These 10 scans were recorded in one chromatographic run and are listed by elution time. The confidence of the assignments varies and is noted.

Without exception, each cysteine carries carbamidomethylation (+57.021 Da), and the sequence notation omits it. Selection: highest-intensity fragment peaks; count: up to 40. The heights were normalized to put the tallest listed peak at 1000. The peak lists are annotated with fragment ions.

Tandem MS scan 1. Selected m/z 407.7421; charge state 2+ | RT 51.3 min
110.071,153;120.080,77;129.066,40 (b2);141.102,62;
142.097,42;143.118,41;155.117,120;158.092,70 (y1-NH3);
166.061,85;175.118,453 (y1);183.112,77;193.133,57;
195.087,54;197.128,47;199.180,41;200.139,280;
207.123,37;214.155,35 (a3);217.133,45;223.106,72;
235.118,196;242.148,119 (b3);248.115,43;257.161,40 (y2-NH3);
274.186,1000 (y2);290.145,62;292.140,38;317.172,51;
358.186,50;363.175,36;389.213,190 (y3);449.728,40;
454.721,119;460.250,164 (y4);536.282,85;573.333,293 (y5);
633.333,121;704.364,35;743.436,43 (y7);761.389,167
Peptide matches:
- AGILADVR (firm, 99%)
Elemental formula: C35H63N11O11; Theoretical neutral mass: 813.4709 Da; Bonds covered: 7 of 7; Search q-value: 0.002; Residues the ladder does not order: none

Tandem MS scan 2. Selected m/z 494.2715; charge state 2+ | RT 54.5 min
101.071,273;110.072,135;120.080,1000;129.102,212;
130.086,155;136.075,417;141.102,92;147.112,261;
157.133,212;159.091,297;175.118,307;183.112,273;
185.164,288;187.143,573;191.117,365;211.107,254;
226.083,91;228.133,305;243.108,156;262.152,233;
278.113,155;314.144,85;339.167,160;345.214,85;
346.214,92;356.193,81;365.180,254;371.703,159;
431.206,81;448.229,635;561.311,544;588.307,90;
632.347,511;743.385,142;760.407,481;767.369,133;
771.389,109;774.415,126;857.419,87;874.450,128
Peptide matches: unidentified

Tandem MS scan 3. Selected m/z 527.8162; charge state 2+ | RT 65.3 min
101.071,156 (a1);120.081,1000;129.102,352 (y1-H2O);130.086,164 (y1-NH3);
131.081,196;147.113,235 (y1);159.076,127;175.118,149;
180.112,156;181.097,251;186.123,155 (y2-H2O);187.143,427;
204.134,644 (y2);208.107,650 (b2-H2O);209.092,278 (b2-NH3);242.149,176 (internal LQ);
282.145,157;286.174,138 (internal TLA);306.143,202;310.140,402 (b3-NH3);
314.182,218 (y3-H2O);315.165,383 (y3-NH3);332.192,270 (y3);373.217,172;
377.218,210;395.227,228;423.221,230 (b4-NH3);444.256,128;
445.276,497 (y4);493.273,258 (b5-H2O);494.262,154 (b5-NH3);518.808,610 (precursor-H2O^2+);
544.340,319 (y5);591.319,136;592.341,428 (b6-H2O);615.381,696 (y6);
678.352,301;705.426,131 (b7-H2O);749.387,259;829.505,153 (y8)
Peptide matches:
- QPTLAVLQGK (firm, 99%)
Elemental formula: C47H83N13O14; Theoretical neutral mass: 1053.6182 Da; Bonds covered: 7 of 9; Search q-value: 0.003; Residues the ladder does not order: Q1-P2, T3-L4

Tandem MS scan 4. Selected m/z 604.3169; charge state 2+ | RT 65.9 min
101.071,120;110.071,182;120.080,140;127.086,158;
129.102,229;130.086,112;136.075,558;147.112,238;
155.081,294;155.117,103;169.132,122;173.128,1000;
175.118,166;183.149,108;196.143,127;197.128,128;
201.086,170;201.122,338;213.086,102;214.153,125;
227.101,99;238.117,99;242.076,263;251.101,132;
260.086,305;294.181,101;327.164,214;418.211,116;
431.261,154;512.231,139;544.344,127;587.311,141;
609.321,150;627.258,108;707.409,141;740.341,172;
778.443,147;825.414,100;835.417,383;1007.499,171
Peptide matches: unidentified

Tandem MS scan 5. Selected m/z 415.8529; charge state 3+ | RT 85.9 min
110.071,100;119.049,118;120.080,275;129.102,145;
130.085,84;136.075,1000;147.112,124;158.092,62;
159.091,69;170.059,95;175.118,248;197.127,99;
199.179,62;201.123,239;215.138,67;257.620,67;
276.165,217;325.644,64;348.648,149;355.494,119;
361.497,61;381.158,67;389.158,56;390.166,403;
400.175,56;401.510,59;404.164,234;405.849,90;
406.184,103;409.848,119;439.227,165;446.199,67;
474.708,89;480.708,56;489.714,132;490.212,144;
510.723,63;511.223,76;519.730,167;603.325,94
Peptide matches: no peptide assigned

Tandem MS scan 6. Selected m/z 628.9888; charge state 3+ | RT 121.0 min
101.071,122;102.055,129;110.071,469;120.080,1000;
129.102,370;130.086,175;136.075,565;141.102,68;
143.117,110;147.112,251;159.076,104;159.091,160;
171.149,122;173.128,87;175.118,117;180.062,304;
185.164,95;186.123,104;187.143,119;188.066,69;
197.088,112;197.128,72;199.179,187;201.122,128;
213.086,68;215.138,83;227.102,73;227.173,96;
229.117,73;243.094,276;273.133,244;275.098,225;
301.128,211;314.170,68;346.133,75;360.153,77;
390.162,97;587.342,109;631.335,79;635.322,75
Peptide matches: no confident match

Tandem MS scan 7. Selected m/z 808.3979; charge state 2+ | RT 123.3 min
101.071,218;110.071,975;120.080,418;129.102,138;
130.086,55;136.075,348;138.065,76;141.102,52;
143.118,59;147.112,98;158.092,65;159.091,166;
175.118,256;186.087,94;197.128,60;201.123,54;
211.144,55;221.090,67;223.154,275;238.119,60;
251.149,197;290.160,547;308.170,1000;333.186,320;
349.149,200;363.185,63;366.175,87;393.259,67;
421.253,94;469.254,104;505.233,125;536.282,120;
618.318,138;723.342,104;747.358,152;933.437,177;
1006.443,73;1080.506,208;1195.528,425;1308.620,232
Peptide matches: no reliable match

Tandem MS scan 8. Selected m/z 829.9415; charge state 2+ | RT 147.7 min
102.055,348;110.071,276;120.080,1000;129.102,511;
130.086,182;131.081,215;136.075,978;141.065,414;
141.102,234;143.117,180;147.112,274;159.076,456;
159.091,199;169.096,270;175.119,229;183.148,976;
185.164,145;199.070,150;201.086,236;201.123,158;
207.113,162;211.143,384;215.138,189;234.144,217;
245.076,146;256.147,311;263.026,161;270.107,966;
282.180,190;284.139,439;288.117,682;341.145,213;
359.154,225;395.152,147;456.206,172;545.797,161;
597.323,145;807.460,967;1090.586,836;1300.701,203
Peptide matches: unidentified

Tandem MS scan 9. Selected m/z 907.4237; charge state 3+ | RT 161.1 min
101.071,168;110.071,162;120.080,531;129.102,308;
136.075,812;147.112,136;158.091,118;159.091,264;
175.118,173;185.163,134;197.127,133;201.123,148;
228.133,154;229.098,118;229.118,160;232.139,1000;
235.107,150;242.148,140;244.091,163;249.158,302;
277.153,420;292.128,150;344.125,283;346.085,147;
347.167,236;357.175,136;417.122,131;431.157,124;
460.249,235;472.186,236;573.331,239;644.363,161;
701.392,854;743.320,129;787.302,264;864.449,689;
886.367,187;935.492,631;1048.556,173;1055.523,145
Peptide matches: no confident match

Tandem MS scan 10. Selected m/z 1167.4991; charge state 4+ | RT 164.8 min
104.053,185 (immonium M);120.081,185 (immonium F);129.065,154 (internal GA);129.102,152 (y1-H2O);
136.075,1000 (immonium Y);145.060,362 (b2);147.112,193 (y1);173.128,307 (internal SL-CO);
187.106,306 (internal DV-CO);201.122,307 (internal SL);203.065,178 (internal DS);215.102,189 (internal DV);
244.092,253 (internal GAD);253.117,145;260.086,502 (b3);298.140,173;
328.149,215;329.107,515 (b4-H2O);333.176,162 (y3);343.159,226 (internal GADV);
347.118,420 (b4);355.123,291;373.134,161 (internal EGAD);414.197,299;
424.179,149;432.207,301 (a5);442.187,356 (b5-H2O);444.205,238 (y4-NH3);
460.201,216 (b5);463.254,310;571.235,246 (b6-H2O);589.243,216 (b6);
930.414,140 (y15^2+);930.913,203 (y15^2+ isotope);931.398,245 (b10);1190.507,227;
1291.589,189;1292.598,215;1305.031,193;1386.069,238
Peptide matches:
- SGDSLEGADVVDTEMNYLYNDGEFWHFM[+15.9949]HPESFEQLQADK (good, 85%)
Elemental formula: C205H288N50O72S2; Theoretical neutral mass: 4665.9853 Da; Bonds covered: 9 of 39; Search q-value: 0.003; Residues the ladder does not order: S1-G2, G7-V10, V11-W25, H26-Q37, A38-D39

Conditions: The digesting enzyme was trypsin. Instrument used: Q Exactive. Fragmentation used: HCD.